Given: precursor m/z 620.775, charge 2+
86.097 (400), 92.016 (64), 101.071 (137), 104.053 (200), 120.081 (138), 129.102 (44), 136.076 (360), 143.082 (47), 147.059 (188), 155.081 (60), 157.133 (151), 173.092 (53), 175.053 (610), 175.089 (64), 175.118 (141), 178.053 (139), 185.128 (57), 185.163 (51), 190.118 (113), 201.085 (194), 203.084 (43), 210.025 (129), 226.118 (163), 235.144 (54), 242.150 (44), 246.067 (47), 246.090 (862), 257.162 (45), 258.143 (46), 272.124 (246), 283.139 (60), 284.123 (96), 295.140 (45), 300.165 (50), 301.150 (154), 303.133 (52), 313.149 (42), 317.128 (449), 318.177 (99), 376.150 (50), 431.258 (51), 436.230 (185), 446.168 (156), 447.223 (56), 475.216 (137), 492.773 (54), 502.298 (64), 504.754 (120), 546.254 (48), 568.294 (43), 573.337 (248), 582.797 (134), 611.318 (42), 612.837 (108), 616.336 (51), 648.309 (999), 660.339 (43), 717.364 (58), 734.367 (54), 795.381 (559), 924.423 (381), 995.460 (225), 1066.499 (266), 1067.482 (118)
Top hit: (carb)-MAAEFPDNFR - highly likely, 90%
Mods: carbamylation on the N-terminus; Formula: C54H77N15O17S; Calculated monoisotopic mass: 1239.5343 Da; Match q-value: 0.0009; Protein's organism: Synechocystis sp.
Labelled peaks: immonium M at 104.053, immonium F at 120.081, internal AA at 143.082, a1 at 147.059, internal AE-CO at 173.092, b1 at 175.053, y1 at 175.118, internal AE at 201.085, b2 at 246.090, internal AAE at 272.124, b3 at 317.128, y3 at 436.230, b4 at 446.168, y5 at 648.309, y6 at 795.381, y7 at 924.423, y8 at 995.460, y9 at 1066.499

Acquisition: Source organism: Synechocystis sp. PCC 6803 substr. GT-S. The enzyme used for digestion was trypsin. Instrument for these spectra: Q Exactive HF.